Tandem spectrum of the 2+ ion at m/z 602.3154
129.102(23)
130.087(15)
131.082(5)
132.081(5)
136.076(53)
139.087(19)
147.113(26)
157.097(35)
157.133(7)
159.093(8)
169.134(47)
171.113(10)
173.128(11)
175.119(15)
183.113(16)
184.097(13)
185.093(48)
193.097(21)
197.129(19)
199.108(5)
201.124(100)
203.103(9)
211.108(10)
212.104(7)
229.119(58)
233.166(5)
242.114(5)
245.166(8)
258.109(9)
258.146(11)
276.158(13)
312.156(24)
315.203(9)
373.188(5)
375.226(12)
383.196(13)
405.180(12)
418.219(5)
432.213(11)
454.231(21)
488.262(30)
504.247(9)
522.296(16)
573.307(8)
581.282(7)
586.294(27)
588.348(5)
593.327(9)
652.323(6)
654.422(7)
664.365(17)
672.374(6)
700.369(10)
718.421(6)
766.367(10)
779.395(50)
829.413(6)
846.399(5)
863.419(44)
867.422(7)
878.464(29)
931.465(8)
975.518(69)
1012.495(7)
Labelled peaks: 147.113 -> y_1; 276.158 -> y_2; 375.226 -> y_3; 522.296 -> y_4; 593.327 -> y_5; 664.365 -> y_6; 779.395 -> y_7; 878.464 -> y_8; 975.518 -> y_9; 488.262 -> y_9++; 229.119 -> b_2; 829.413 -> b_8; 129.102 -> y_1-H2O; 130.087 -> y_1-NH3; 258.146 -> y_2-H2O; 211.108 -> b_2-H2O; 201.124 -> a_2; 169.134 -> PV-CO internal; 171.113 -> TP-CO internal; 197.129 -> PV internal; 199.108 -> TP internal; 258.109 -> DAA internal; 312.156 -> PVD internal; 383.196 -> PVDA internal; 405.180 -> DAAF internal; 454.231 -> PVDAA internal
Call: [Delta:H(2)C(2)]-TTPVDAAFVEK, likely
Measured neutral mass: 1202.616 Da

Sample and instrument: The sample analysed here came from Bombyx mori. Recorded for this sample: material: whole animal; time: pupa, day 3 post-pupation; stage: pupa. The proteins underwent trypsin digestion. MS2 spectra: HCD, acquired on Orbitrap Exploris 480.